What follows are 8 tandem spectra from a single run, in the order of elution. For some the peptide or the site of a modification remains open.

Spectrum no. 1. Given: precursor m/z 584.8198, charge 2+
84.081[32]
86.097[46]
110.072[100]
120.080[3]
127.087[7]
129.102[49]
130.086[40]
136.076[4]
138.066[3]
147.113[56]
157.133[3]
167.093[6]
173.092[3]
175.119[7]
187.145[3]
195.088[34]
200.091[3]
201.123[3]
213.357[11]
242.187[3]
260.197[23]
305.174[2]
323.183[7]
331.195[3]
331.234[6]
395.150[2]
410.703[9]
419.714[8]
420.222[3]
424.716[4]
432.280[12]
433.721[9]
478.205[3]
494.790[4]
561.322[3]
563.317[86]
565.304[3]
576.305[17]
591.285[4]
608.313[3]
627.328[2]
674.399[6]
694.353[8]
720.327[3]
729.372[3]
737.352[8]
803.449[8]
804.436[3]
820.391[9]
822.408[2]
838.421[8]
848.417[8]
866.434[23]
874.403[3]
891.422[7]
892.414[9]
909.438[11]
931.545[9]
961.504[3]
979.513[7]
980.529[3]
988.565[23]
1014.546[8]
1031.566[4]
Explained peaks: 147.113 y1, 260.197 y2, 331.234 y3, 432.280 y4, 561.322 y5, 674.399 y6, 803.449 y7, 1031.566 y9, 195.088 b2, 608.313 b5, 737.352 b6, 909.438 b8, 129.102 y1-H2O, 130.086 y1-NH3, 242.187 y2-H2O, 1014.546 y9-NH3, 478.205 b4-NH3, 591.285 b5-NH3, 720.327 b6-NH3, 820.391 b7-H2O, 410.703 b7-H2O++, 891.422 b8-H2O, 892.414 b8-NH3, 167.093 a2, 576.305 precursor-NH3++, 173.092 int. TA, 84.081 K-NH3 immonium, 86.097 L/I immonium, 110.072 H immonium
Best hit: HGK[+43.0058]EIETAIK - 80%; else [+43.0058]-HGKEIETAIK - 5%
Positional isomers that this scan does not fully resolve.

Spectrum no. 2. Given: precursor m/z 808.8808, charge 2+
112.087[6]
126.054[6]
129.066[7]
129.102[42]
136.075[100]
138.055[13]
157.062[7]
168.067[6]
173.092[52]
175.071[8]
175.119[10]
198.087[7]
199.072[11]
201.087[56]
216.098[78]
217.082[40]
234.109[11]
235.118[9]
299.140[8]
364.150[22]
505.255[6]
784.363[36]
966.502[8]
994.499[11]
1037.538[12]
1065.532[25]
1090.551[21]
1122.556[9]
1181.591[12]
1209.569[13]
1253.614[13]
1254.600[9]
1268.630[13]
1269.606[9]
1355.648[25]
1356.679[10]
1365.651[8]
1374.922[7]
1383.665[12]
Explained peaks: 234.109 y2, 1090.551 y11, 1253.614 y12, 201.087 b2, 364.150 b3, 784.363 b6, 994.499 b8, 1065.532 b9, 1122.556 b10, 1383.665 b13, 216.098 y2-H2O, 217.082 y2-NH3, 1365.651 b13-H2O, 173.092 a2, 966.502 a8, 1037.538 a9, 129.066 int. AG, 157.062 int. SS-H2O, 175.071 int. SS, 112.087 R-NH3 immonium, 136.075 Y immonium
Best hit: AEYYTRPLAGSSSQS - 99%

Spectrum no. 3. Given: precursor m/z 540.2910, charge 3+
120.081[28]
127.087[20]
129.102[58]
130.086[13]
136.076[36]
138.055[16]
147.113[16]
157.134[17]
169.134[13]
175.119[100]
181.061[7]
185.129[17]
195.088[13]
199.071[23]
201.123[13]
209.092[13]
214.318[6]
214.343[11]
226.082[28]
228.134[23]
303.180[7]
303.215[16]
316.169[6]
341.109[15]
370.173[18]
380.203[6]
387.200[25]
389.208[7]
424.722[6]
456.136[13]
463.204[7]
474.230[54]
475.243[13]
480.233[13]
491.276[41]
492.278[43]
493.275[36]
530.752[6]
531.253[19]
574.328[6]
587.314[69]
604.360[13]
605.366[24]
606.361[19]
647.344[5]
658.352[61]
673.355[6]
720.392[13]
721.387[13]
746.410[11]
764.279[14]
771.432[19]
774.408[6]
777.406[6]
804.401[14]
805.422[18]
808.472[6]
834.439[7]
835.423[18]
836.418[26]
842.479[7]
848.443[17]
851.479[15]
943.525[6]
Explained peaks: 175.119 y1, 387.200 y3, 474.230 y4, 587.314 y5, 658.352 y6, 771.432 y7, 842.479 y8, 943.525 y9, 195.088 b2, 480.233 b4, 777.406 b7, 389.208 b7++, 848.443 b8, 424.722 b8++, 370.173 y3-NH3, 463.204 b4-NH3, 380.203 b7-H2O++
Best hit: GHNK[+43.0058]PVTALALSPDR - 85%

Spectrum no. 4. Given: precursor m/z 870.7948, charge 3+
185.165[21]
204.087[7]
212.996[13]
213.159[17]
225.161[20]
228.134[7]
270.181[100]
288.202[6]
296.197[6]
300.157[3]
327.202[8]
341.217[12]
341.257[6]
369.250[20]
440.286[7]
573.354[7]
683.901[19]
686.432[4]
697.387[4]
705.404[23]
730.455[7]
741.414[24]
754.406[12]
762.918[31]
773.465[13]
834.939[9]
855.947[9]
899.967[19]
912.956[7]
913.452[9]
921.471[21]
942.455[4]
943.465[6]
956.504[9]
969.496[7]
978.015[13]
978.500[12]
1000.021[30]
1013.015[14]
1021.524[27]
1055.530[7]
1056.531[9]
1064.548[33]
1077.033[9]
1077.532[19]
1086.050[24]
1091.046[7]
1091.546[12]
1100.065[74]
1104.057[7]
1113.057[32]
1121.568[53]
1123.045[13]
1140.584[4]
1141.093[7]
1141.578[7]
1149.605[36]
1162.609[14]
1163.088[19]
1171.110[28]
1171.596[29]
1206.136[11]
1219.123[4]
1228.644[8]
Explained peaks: 686.432 y5, 773.465 y6, 705.404 y11++, 762.918 y12++, 855.947 y14++, 921.471 y15++, 978.015 y16++, 1021.524 y17++, 1086.050 y18++, 1121.568 y19++, 1171.110 y20++, 270.181 b3, 369.250 b4, 440.286 b5, 754.406 y12-NH3++, 912.956 y15-NH3++, 969.496 y16-NH3++, 1013.015 y17-NH3++, 1077.532 y18-NH3++, 1113.057 y19-NH3++, 1219.123 y21-NH3++, 341.257 a4, 185.165 int. VI-CO, 213.159 int. VI, 228.134 int. LN, 300.157 int. VAE, 341.217 int. LNI, 913.452 y15-NH3++ 13C
Best hit: GVIVAESIMADDRETLHSLNIK[+43.0058]R - 85%

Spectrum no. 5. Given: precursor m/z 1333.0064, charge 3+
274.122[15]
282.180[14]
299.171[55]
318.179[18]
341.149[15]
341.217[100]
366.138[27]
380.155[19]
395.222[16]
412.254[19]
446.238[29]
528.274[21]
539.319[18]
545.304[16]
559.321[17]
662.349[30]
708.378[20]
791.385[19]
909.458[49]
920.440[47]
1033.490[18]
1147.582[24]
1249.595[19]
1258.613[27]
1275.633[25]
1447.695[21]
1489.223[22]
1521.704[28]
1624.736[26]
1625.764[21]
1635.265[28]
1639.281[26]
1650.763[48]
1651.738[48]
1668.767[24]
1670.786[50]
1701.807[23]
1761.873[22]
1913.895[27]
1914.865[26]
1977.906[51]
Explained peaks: 662.349 y5, 791.385 y6, 920.440 y7, 1275.633 y10, 1650.763 y13, 1977.906 y16, 1258.613 y21++, 1447.695 y24++, 341.217 b3, 412.254 b4, 559.321 b5, 1701.807 y14-CH4SO, 1913.895 y16-CH4SO, 1249.595 y21-H2O++, 1625.764 y27-H2O++, 395.222 b4-NH3, 282.180 int. PAL, 299.171 int. NLA, 318.179 int. AFV, 446.238 int. NLAF, 539.319 int. PALEK
Best hit: LNLAFVANLFNTYPALEKPDDM[+15.9949]EVELIEETREEK - 40%

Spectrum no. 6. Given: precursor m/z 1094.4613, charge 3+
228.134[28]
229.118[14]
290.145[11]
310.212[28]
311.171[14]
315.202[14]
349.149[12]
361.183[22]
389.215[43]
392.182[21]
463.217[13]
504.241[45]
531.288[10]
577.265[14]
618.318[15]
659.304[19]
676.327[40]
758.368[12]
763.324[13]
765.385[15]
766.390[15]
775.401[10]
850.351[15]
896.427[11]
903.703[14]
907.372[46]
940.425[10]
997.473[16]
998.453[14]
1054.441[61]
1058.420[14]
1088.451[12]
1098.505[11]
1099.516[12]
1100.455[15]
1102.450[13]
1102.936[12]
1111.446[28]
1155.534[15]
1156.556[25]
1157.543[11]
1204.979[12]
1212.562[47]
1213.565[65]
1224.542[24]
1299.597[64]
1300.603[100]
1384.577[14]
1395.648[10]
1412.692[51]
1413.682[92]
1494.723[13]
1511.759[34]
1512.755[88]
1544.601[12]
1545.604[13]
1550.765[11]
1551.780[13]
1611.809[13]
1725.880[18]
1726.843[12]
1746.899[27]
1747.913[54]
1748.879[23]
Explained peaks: 290.145 y2, 389.215 y3, 504.241 y4, 763.324 y7, 850.351 y8, 907.372 y9, 1054.441 y10, 1224.542 y12, 1384.577 y13, 1544.601 y14, 1111.446 y21++, 228.134 b2, 1102.450 y21-H2O++, 1102.936 y21-NH3++, 311.171 b3-H2O, 1088.451 precursor-H2O+++, 1545.604 y14 13C
Best hit: NLTEDGPFWPEVGSGIC[+57.0215]C[+57.0215]GIFGSSGDDVDR + a potassium ion in place of a proton (+37.956 Da) (site open) - 40%

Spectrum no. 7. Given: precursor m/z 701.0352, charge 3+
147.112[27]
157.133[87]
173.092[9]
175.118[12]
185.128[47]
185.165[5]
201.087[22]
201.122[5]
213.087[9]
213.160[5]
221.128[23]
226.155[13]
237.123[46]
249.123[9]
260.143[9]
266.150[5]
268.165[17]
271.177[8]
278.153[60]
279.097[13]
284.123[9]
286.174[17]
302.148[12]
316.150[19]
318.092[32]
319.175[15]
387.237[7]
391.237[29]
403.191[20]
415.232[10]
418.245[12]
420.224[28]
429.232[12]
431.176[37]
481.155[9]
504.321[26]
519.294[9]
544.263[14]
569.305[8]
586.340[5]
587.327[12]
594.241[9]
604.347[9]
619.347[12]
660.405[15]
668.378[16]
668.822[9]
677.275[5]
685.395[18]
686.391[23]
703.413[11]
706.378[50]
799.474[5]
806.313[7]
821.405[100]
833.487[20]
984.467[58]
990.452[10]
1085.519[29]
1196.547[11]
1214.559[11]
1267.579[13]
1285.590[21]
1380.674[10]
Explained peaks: 147.112 y1, 278.153 y2, 391.237 y3, 504.321 y4, 619.347 y5, 706.378 y6, 821.405 y7, 984.467 y8, 1085.519 y9, 1214.559 y10, 1285.590 y11, 185.128 b2, 286.174 b3, 604.347 b5, 703.413 b6, 260.143 y2-H2O, 1196.547 y10-H2O, 1267.579 y11-H2O, 1380.674 y12-H2O, 268.165 b3-H2O, 415.232 b4-H2O, 586.340 b5-H2O, 686.391 b6-NH3, 799.474 b7-NH3, 157.133 a2, 173.092 int. AE-CO, 185.165 int. VL-CO, 201.087 int. AE, 213.160 int. VL, 221.128 int. TF-CO, 249.123 int. TF, 271.177 int. K[+43.0058]V, 279.097 int. YD, 316.150 int. SDL, 318.092 int. DSD, 319.175 int. FK[+43.0058], 418.245 int. FK[+43.0058]V, 420.224 int. TFK[+43.0058], 429.232 int. SDLI, 431.176 int. DSDL, 481.155 int. YDSD, 519.294 int. TFK[+43.0058]V
Best hit: ALTFK[+43.0058]VLAETYDSDLIMK - 90%

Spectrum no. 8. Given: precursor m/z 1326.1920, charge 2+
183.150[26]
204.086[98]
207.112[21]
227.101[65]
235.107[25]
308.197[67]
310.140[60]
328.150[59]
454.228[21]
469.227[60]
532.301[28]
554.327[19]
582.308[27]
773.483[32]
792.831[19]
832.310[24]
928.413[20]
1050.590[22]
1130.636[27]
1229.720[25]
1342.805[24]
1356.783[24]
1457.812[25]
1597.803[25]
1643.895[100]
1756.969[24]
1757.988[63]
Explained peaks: 532.301 y5, 1130.636 y10, 1229.720 y11, 1342.805 y12, 1457.812 y13, 1643.895 y14, 1756.969 y15, 235.107 b2, 207.112 a2, 310.140 int. PET-H2O, 328.150 int. PET
Best hit: SFFPETWLWDIVELGK[+58.0055]IGQLSK - 30%

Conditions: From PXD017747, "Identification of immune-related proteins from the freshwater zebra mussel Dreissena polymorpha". Origin (species): Dreissena polymorpha. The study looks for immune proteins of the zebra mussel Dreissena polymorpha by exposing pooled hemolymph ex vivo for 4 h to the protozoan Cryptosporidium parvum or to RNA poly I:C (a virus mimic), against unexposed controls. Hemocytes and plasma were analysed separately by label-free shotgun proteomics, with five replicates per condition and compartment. Digestion enzyme: trypsin. The peptides were measured on Q Exactive HF.